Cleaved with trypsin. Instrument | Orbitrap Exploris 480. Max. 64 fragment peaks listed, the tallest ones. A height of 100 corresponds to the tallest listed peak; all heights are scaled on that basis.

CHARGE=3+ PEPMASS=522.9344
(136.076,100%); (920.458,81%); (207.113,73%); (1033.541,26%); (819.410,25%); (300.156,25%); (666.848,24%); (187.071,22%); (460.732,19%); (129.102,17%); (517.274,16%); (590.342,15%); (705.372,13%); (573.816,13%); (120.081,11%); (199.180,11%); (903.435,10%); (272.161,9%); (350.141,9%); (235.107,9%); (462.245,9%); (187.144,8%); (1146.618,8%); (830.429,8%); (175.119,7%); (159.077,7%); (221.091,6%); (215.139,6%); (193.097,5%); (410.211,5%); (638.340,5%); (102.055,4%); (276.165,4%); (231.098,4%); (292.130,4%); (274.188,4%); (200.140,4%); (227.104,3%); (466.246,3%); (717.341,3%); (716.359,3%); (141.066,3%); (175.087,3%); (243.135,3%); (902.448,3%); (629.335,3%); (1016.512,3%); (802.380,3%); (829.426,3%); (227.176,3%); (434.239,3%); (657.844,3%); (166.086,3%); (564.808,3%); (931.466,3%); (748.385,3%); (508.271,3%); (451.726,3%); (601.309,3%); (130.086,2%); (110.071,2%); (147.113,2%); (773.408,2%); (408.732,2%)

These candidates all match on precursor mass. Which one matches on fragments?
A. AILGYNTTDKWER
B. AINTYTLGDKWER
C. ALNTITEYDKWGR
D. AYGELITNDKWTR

Candidate D: AYGELITNDKWTR. Number of matched b and y ions: 2 for A, 2 for B, 2 for C and 18 for D.

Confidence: 99%
Peak labels: Y immonium = 136.076 | y7 = 920.458 | a2 = 207.113 | y8 = 1033.541 | y6 = 819.410 | internal GEL = 300.156 | y11²⁺ = 666.848 | internal GE = 187.071 | y7²⁺ = 460.732 | y8²⁺ = 517.274 | y4 = 590.342 | y5 = 705.372 | y9²⁺ = 573.816 | internal LI-CO = 199.180 | y7-NH3 = 903.435 | b2 = 235.107 | y3 = 462.245 | internal IT-CO = 187.144 | y9 = 1146.618 | y1 = 175.119 | internal GE-CO = 159.077 | internal YG = 221.091 | internal IT = 215.139 | internal YG-CO = 193.097 | y6²⁺ = 410.211 | y10²⁺ = 638.340 | E immonium = 102.055 | y2 = 276.165 | b3 = 292.130 | internal EL = 243.135 | y7-H2O = 902.448 | b6-H2O = 629.335 | y8-NH3 = 1016.512 | y6-NH3 = 802.380 | internal LI = 227.176 | y11-H2O²⁺ = 657.844 | y9-H2O²⁺ = 564.808 | b7 = 748.385 | y8-H2O²⁺ = 508.271 | y7-H2O²⁺ = 451.726